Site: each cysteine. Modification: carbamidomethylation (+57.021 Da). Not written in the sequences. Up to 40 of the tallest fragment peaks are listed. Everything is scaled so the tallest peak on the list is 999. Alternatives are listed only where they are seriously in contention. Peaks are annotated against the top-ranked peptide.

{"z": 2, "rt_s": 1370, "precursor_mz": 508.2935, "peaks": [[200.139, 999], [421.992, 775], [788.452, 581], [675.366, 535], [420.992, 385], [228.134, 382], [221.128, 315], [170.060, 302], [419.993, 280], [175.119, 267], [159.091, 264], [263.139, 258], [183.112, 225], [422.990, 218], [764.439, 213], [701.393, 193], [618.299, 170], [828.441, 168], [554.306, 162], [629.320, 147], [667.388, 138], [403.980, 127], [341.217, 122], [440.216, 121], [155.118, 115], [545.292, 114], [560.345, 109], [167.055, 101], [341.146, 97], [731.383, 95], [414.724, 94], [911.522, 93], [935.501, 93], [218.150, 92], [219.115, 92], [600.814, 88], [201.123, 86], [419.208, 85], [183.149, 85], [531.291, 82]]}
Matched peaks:
218.150  y2 +AK
560.345  y6
675.366  y7 +D
788.452  y8 +I
228.134  b2 +NL
341.217  b3 +I
201.123  y2-NH3
200.139  a2
Interpretation: NLIDAATVAK
Confidence in the match: 0.90
Theoretical neutral mass: 1014.5710 Da | Intensity explained: 33% | Precursor neutral mass: 1014.572 Da | Order not shown by the fragments: N1-L2, A5-V8, A9-K10
Likely also present: WPLAQPM(ox)R [z=2] - y1 175.119, y3 419.208, y5 618.299, y6 731.383, y7 828.441

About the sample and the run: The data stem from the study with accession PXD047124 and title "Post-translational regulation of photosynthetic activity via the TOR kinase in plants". The sample was sourced from Nicotiana benthamiana. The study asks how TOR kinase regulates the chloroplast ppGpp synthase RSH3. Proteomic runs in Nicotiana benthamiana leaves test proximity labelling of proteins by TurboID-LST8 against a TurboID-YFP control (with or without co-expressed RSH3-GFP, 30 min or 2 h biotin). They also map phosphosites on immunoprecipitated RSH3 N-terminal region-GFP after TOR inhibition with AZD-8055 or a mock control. Experimental condition: material: leaf; treatment: biotin labelling; time: 30 min; extract: streptavidin enrichment of biotinylated proteins. Proteins were proteolysed with trypsin. The fragmentation method was HCD, and the measurements were made on Q Exactive.